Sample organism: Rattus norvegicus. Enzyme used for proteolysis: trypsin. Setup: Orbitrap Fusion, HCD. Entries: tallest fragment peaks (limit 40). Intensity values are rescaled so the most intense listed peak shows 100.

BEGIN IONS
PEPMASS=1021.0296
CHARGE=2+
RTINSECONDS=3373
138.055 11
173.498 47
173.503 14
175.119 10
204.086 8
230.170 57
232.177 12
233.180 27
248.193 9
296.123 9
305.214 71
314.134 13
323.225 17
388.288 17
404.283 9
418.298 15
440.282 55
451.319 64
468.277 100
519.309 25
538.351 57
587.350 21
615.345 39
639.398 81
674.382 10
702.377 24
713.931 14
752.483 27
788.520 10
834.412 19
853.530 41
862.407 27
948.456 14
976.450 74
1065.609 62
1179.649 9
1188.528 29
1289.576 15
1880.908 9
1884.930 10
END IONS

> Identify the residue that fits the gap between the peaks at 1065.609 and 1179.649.
Gap of 114.040 observed, consistent with residue mass 114.043 for asparagine (N).

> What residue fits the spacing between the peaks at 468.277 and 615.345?
The residue mass of phenylalanine (F) is 147.068, which matches the gap of 147.068.

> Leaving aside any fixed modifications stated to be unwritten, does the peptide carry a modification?
Yes, the peptide is modified: a TMTpro tag on the N-terminus, carbamidomethylation on C4 and a TMTpro tag on K12.

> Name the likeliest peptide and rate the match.
(tmtpro)-YFSC(cam)NPDTITSK(tmtpro)
How sure: 0.99

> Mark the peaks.
296.123 = PDT-H2O internal | 305.214 = intact tag | 314.134 = PDT internal | 440.282 = a1 | 451.319 = y1 | 468.277 = b1 | 538.351 = y2 | 587.350 = a2 | 615.345 = b2 | 639.398 = y3 | 674.382 = a3 | 702.377 = b3 | 752.483 = y4 | 834.412 = a4 | 853.530 = y5 | 862.407 = b4 | 948.456 = a5 | 976.450 = b5 | 1065.609 = y7 | 1179.649 = y8 | 1188.528 = b7 | 1289.576 = b8

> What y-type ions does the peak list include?
y1, y2, y3, y4, y5, y7 and y8.

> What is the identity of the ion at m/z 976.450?
m/z 976.450, ion b5, the first 5 residues (YFSCN), charge 1+.